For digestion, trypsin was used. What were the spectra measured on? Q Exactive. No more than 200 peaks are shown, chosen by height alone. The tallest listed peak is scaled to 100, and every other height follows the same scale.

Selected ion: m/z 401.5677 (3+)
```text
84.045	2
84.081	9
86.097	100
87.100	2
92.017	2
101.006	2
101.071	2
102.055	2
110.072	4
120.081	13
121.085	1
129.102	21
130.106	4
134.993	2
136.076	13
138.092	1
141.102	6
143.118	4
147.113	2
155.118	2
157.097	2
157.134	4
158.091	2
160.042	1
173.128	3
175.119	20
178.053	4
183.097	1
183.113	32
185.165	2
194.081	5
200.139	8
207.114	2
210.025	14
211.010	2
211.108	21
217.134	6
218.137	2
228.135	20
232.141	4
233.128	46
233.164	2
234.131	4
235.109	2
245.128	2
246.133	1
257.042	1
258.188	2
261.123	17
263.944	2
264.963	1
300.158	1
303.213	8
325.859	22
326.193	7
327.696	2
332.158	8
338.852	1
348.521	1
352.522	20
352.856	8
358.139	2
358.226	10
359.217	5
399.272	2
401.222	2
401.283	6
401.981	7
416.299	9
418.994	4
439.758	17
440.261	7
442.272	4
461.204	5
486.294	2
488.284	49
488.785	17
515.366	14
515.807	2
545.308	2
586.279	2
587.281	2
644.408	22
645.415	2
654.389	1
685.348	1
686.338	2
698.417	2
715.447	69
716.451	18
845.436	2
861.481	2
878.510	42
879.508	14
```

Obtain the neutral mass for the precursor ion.
Evaluating 3 × (m/z − 1.00728) gives 1201.681 Da.

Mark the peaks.
mz,ion
175.119,y1 +R
303.213,y2 +K
416.299,y3 +L
515.366,y4 +V
258.188,y4²⁺
644.408,y5 +E
715.447,y6 +A
358.226,y6²⁺
878.510,y7 +Y
439.758,y7²⁺
488.284,y8²⁺ +P
325.859,y8³⁺
545.308,y9²⁺ +N
228.135,b2 +LN
158.091,y1-NH3
399.272,y3-NH3
698.417,y6-NH3
861.481,y7-NH3
211.108,b2-NH3
200.139,a2
207.114,int. YA-CO
233.128,int. PY-CO
235.109,int. YA
261.123,int. PY
332.158,int. PYA
461.204,int. PYAE
84.045,E-H2O immonium
84.081,K-NH3 immonium
86.097,L/I immonium
102.055,E immonium
136.076,Y immonium
87.100,L/I immonium iso1
234.131,int. PY-CO iso1
326.193,y8³⁺ iso1
440.261,y7²⁺ iso1
488.785,y8²⁺ iso1
645.415,y5 iso1
716.451,y6 iso1
879.508,y7 iso1

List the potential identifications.
LNPYAEVLKR [0.99]